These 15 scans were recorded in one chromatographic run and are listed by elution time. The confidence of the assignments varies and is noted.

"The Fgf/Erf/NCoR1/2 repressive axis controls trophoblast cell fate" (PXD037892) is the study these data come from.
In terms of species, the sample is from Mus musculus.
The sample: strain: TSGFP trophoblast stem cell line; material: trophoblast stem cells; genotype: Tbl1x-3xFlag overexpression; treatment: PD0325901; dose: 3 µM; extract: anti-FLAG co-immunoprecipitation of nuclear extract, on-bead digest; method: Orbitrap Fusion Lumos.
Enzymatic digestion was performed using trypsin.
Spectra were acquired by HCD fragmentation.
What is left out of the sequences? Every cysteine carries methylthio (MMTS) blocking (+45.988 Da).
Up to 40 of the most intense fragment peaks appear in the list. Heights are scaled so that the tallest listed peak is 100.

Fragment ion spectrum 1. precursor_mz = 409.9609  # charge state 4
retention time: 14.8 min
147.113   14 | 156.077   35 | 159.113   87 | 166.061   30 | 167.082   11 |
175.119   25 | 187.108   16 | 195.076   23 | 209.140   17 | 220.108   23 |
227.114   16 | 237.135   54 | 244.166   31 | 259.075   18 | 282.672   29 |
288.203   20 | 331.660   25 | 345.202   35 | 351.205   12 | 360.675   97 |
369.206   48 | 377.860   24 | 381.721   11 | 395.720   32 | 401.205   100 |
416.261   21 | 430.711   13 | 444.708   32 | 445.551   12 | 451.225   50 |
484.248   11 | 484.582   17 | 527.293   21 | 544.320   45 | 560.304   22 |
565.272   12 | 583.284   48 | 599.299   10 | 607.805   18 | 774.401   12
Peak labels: none
Possible sequences: not identified

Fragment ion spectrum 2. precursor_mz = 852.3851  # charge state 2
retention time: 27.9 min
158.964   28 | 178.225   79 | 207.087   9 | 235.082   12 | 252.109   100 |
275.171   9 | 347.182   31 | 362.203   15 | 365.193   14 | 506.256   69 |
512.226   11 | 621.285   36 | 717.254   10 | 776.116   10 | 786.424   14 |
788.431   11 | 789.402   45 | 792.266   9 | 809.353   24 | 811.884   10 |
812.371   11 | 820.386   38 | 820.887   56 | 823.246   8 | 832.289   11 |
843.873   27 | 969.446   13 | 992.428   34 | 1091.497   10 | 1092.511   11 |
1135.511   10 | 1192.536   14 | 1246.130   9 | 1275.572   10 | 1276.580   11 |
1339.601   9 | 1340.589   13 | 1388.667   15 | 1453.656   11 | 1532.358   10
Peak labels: 275.17 is y2; 362.20 is y3; 506.26 is y5; 621.29 is y6; 992.43 is y9; 1091.50 is y10; 1192.54 is y11; 252.11 is b2; 365.19 is b3; 512.23 is b4; 969.45 is b8; 1388.67 is y13-CH4SO; 235.08 is b2-NH3; 347.18 is b3-H2O; 820.39 is p-CH4SO^2; 843.87 is p-NH3^2; 820.89 is p-CH4SO^2 iso1
Possible sequences:
1) HNLM[Oxidation]TVEQNN[Deamidated]GSSQK (confidence 0.98)
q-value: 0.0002 | Order not shown by the fragments: H1-N2, E7-Q8, G11-S12, Q14-K15

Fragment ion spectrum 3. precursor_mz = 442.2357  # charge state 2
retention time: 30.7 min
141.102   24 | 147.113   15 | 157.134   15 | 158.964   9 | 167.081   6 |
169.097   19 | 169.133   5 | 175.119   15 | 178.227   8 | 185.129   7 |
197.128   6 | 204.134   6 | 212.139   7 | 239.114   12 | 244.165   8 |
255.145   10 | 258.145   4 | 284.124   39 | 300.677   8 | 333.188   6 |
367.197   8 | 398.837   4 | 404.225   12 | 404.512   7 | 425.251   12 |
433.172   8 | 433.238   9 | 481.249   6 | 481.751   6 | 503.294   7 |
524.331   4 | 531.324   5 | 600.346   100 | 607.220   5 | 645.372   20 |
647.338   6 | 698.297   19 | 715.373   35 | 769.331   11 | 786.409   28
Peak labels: 175.12 is y1; 333.19 is y3; 404.23 is y4; 503.29 is y5; 600.35 is y6; 300.68 is y6^2; 715.37 is y7; 786.41 is y8; 169.10 is b2; 284.12 is b3; 141.10 is a2; 169.13 is PV-CO internal; 197.13 is PV internal
Possible sequences:
1) PADPVAASR (confidence 0.99)
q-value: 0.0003 | Organism: Mus musculus | Order not shown by the fragments: A7-S8

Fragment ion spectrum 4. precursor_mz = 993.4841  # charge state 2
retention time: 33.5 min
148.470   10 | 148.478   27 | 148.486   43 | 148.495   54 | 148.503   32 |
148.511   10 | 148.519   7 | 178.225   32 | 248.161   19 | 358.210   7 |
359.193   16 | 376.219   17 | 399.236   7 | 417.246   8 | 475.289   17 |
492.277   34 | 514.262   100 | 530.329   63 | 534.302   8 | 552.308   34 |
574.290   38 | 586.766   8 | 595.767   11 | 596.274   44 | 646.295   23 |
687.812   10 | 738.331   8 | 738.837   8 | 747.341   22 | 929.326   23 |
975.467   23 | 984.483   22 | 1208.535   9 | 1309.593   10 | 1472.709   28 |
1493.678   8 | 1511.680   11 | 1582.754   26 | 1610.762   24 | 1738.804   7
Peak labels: 248.16 is y2; 376.22 is y3; 475.29 is y4; 1472.71 is y15; 399.24 is b3; 514.26 is b4; 1208.54 is b12; 1309.59 is b13; 1511.68 is b15; 1610.76 is b16; 1738.80 is b17; 358.21 is y3-H2O; 359.19 is y3-NH3; 595.77 is b12-H2O^2; 646.30 is b13-H2O^2; 1493.68 is b15-H2O; 747.34 is b15-H2O^2; 1582.75 is a16; 984.48 is p-H2O^2
Possible sequences:
1) RLEN[Deamidated]GSSSSSTTTTTVQTK (confidence 0.90)
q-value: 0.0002 | Organism: Mus musculus | Order not shown by the fragments: R1-E3, G5-T12, T18-K19

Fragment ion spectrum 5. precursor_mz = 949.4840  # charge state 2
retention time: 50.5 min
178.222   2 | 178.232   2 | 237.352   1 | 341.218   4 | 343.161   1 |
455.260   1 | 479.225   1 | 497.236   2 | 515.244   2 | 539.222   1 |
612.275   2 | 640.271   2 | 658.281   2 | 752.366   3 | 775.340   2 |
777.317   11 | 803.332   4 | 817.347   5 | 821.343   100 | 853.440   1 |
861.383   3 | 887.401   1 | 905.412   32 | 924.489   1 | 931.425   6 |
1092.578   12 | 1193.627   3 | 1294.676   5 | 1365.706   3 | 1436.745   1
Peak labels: 341.22 is y3; 455.26 is y4; 924.49 is y9; 1092.58 is y11; 1193.63 is y12; 1294.68 is y13; 1365.71 is y14; 1436.75 is y15; 343.16 is b4-H2O; 515.24 is b6-H2O
Possible sequences:
1) TATSTAATTPAAAAQQNPPK (confidence 0.90)
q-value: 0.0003 | Organism: Mus musculus | Order not shown by the fragments: T1-T5, P10-A11, A12-Q16, P18-K20

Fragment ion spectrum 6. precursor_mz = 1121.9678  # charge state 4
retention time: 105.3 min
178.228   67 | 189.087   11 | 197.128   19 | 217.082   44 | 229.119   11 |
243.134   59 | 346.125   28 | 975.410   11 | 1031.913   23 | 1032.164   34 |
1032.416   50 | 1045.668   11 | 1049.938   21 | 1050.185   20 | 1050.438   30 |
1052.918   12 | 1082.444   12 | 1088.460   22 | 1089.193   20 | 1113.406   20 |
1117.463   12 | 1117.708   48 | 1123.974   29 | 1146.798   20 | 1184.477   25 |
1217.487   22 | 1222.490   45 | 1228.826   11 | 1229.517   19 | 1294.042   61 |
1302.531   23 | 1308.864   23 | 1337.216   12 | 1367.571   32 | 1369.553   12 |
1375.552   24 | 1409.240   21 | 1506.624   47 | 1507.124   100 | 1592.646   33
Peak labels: 217.08 is b2; 346.13 is b3; 975.41 is b17^2; 1088.46 is b19^2; 1123.97 is b20^2; 1229.52 is b22^2; 1294.04 is b23^2; 1367.57 is b24^2; 1506.62 is b26^2; 1592.65 is b28^2; 1222.49 is b32^3; 1337.22 is b35^3; 1375.55 is b36^3; 243.13 is y2-H2O; 189.09 is a2; 1117.46 is p-NH3^4; 229.12 is VE internal; 1117.71 is p-NH3^4 iso1; 1507.12 is b26^2 iso1
Possible sequences:
1) TDEADAEERGPEENYSRPEAPNEFYDGDHDNDKESDVEI with an M+1 precursor (confidence 0.85)
2) another sequence or form (confidence 0.15)
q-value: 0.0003 | Organism: Mus musculus | Order not shown by the fragments: T1-D2, A4-R17, P18-E19, P21-N22, Y25-D26, G27-D28, H29-D32, K33-S35, V37-I39

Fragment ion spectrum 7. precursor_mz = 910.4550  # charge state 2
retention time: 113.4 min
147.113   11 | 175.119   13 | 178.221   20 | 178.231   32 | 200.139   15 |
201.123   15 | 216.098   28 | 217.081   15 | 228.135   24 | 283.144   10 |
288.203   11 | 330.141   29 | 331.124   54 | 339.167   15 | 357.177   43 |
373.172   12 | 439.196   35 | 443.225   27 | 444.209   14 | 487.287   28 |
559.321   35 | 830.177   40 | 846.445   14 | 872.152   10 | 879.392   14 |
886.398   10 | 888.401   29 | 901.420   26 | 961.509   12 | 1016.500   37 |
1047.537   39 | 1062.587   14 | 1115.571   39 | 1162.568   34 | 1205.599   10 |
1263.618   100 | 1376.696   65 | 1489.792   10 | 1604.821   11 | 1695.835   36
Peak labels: 175.12 is y1; 288.20 is y2; 559.32 is y5; 1047.54 is y10; 1162.57 is y11; 1263.62 is y12; 1376.70 is y13; 1489.79 is y14; 1604.82 is y15; 216.10 is b2; 331.12 is b3; 444.21 is b4; 357.18 is QN[Deamidated]I internal
Possible sequences:
1) SQN[Deamidated]IITDSSSLNAEAIR (confidence 0.85)
2) SQ[Deamidated]NIITDSSSLNAEAIR (confidence 0.10)
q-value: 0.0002 | Organism: Mus musculus | Order not shown by the fragments: S1-Q2, S8-N12, A13-A15

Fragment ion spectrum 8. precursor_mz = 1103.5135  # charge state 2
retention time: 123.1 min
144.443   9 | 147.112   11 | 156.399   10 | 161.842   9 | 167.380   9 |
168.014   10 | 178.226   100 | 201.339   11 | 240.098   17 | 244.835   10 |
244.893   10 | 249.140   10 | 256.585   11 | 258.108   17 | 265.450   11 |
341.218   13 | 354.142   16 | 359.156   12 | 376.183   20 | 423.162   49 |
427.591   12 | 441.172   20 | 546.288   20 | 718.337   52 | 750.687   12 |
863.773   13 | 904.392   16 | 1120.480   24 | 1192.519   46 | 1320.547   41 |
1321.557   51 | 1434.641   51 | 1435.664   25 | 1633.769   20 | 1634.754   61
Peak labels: 147.11 is y1; 376.18 is y3; 546.29 is y5; 718.34 is y7; 904.39 is y9; 1120.48 is y11; 1320.55 is y13; 1633.77 is y16; 258.11 is b2; 359.16 is y3-NH3; 240.10 is b2-H2O; 354.14 is b3-H2O; 441.17 is b4-H2O; 1321.56 is y13 iso1
Possible sequences:
1) EQNSLSLLEASEADGDAVNDK with an M+1 precursor (confidence 0.90)
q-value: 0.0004 | Organism: Mus musculus | Order not shown by the fragments: E1-Q2, N3-L5, S6-L8, E9-A10, S11-E12, A13-D14, G15-D16, A17-V18, N19-D20

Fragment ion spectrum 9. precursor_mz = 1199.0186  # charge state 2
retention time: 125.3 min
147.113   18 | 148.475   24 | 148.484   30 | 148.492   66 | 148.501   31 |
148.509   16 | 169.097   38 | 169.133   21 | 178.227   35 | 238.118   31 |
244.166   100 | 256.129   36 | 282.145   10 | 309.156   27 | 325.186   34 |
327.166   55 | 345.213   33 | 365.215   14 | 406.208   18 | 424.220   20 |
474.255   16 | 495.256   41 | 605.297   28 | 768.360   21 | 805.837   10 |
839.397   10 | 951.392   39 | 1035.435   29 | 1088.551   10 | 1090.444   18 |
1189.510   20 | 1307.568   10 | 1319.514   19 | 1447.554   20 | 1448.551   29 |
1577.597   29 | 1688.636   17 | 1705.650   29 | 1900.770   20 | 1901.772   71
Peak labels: 147.11 is y1; 244.17 is y2; 345.21 is y3; 474.26 is y4; 605.30 is y5; 768.36 is y6; 839.40 is y7; 1448.55 is y12; 1705.65 is y14; 1901.77 is y16; 951.39 is y16^2; 1035.44 is y18^2; 169.10 is b2; 327.17 is b4; 424.22 is b5; 495.26 is b6; 1307.57 is b13; 309.16 is b4-H2O; 406.21 is b5-H2O; 1189.51 is p-H2O^2; 238.12 is PGT-H2O internal; 256.13 is PGT internal; 325.19 is PVQ internal
Possible sequences:
1) APGTPAPVQEEN[Deamidated]DCTAYMETPK with an M+1 precursor (confidence 0.90)
Organism: Mus musculus | Order not shown by the fragments: A1-P2, G3-T4, P7-V8, Q9-E10, E11-D13, C14-T15

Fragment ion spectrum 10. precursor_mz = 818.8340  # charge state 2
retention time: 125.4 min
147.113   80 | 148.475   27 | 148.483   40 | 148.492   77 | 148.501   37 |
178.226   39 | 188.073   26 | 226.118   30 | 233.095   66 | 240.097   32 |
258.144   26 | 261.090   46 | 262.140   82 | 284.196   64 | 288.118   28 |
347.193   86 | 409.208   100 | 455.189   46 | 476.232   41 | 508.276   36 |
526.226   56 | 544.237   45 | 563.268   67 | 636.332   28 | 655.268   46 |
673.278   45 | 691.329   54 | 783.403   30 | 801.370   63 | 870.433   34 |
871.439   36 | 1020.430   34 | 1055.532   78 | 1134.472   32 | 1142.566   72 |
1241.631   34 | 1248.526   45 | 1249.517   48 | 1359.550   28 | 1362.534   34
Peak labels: 147.11 is y1; 262.14 is y2; 409.21 is y3; 508.28 is y4; 636.33 is y5; 783.40 is y6; 870.43 is y7; 261.09 is b2; 233.10 is a2; 871.44 is y7 iso1
Possible sequences:
1) MEQNNCSFQVFDK with an M+1 precursor (confidence 0.95)
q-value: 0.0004 | Organism: Mus musculus | Order not shown by the fragments: M1-E2, Q3-C6

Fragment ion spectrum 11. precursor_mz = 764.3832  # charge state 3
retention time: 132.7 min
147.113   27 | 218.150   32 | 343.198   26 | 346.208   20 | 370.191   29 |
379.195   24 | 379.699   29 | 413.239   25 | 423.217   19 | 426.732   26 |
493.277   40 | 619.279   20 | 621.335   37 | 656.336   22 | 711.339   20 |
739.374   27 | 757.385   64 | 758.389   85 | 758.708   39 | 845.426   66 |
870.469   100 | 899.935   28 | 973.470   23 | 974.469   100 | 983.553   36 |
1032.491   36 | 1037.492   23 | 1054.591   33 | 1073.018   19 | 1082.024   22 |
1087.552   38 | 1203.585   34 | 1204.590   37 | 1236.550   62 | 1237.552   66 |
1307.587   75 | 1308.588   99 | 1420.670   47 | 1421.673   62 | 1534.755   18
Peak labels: 147.11 is y1; 218.15 is y2; 346.21 is y3; 493.28 is y4; 621.34 is y5; 758.39 is y6; 379.70 is y6^2; 845.43 is y7; 423.22 is y7^2; 974.47 is y8; 1087.55 is y9; 1236.55 is y10; 1307.59 is y11; 1420.67 is y12; 343.20 is b3; 656.34 is b6; 757.39 is b7; 379.20 is b7^2; 870.47 is b8; 983.55 is b9; 1054.59 is b10; 1203.59 is b11; 1073.02 is y19-NH3^2; 739.37 is b7-H2O; 370.19 is b7-H2O^2; 426.73 is b8-H2O^2; 1204.59 is b11 iso1; 1237.55 is y10 iso1; 1308.59 is y11 iso1; 1421.67 is y12 iso1
Possible sequences:
1) KVDGQQTIIACIESHQFQAK with an M+1 precursor (confidence 0.99)
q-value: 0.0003 | Organism: Mus musculus | Order not shown by the fragments: K1-D3, G4-Q6

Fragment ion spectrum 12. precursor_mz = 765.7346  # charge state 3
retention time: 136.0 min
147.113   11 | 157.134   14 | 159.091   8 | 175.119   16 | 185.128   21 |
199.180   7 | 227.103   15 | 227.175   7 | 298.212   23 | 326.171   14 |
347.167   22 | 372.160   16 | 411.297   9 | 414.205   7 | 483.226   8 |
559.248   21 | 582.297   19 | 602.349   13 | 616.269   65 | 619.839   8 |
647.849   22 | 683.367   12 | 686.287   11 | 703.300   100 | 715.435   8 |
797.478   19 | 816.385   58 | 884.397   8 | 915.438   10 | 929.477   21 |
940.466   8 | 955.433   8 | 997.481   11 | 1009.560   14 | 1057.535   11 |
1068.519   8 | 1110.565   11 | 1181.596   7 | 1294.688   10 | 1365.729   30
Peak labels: 175.12 is y1; 347.17 is y3; 559.25 is y5; 616.27 is y6; 703.30 is y7; 816.39 is y8; 929.48 is y9; 1057.54 is y11; 185.13 is b2; 298.21 is b3; 411.30 is b4; 797.48 is b7; 1009.56 is b9; 1294.69 is b12; 647.85 is b12^2; 1365.73 is b13; 683.37 is b13^2; 157.13 is a2; 199.18 is LL-CO internal; 227.10 is EP internal; 227.18 is LL internal; 326.17 is PDL internal
Possible sequences:
1) ALLIKEEPDLDGALLSGPDGDR with an M+1 precursor (confidence 0.99)
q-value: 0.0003 | Organism: Mus musculus | Order not shown by the fragments: A1-L2, K5-E7, P8-D9, L10-D11, P18-D19, G20-D21

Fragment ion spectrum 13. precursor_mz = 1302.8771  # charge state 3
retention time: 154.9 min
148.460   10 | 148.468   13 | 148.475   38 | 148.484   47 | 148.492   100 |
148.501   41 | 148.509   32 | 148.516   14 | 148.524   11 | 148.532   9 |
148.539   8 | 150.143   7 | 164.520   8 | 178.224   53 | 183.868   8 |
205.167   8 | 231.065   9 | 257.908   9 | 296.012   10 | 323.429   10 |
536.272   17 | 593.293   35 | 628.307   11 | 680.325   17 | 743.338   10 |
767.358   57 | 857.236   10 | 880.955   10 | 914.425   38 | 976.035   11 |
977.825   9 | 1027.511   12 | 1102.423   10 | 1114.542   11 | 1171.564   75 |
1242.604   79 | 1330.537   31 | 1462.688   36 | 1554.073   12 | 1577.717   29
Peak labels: 536.27 is y4; 593.29 is y5; 680.33 is y6; 767.36 is y7; 914.43 is y8; 1027.51 is y9; 1114.54 is y10; 1171.56 is y11; 1242.60 is y12; 1462.69 is y14; 1577.72 is y15; 628.31 is b6; 743.34 is b7; 1102.42 is b10; 1330.54 is b12
Possible sequences:
1) KNQAADDDDEDLNDTNYDEFN[Deamidated]GYAGSLFSSGPYEK with an M+1 precursor (confidence 0.90)
Organism: Mus musculus | Order not shown by the fragments: K1-D6, D8-E10, D11-L12, N13-F20, G22-Y23, P32-K35

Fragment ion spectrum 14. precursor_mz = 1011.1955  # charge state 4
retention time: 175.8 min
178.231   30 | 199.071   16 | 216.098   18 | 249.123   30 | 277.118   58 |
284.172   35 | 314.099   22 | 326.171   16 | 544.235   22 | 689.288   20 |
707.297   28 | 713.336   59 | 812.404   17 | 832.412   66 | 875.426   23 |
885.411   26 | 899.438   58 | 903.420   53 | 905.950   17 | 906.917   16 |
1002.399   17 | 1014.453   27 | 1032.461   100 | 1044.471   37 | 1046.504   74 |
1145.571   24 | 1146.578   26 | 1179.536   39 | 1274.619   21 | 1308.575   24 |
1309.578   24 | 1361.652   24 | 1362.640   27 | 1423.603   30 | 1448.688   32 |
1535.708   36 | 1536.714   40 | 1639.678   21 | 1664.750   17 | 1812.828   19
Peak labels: 284.17 is y2; 713.34 is y5; 812.40 is y6; 899.44 is y7; 1046.50 is y8; 1145.57 is y9; 1274.62 is y10; 1361.65 is y11; 1448.69 is y12; 1535.71 is y13; 1664.75 is y14; 1044.47 is y17^2; 1309.58 is y22^2; 544.24 is b4; 707.30 is b5; 903.42 is b7; 1032.46 is b8; 1179.54 is b9; 1308.58 is b10; 1423.60 is b11; 1639.68 is b13; 689.29 is b5-H2O; 885.41 is b7-H2O; 1014.45 is b8-H2O; 875.43 is a7; 216.10 is SQ internal; 249.12 is EF-CO internal; 277.12 is EF internal; 326.17 is PVE internal; 1146.58 is y9 iso1; 1536.71 is y13 iso1
Possible sequences:
1) EEERYPVEFEDSESQVFEFESSSEVFSVWQDHK with an M+1 precursor (confidence 0.98)
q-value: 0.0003 | Organism: Mus musculus | Order not shown by the fragments: E1-R4, P6-V7, S12-E13, S14-V16, F17-F19, W29-D31, H32-K33

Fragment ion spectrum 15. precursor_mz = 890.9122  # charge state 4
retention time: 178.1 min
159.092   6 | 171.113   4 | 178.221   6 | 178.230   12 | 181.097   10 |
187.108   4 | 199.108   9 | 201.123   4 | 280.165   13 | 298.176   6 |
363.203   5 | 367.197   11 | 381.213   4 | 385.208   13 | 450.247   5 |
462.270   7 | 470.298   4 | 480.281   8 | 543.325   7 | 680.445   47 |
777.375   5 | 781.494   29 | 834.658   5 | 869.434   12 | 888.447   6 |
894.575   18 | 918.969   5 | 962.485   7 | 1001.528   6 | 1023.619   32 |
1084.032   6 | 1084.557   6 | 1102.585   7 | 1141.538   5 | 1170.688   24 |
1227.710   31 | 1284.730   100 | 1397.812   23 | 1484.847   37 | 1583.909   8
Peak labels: 543.33 is y5; 777.38 is y14^2; 869.43 is y16^2; 918.97 is y17^2; 962.49 is y18^2; 1084.03 is y21^2; 1141.54 is y22^2; 201.12 is b2; 159.09 is immonium W
Possible sequences:
1) LSLGQSCLDEWDDGASVALSEAHSQFSHPSLAR with an M+1 precursor (confidence 0.90)
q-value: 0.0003 | Organism: Mus musculus | Order not shown by the fragments: L1-S2, L3-W11, D13-A15, A18-L19, S20-H28, P29-R33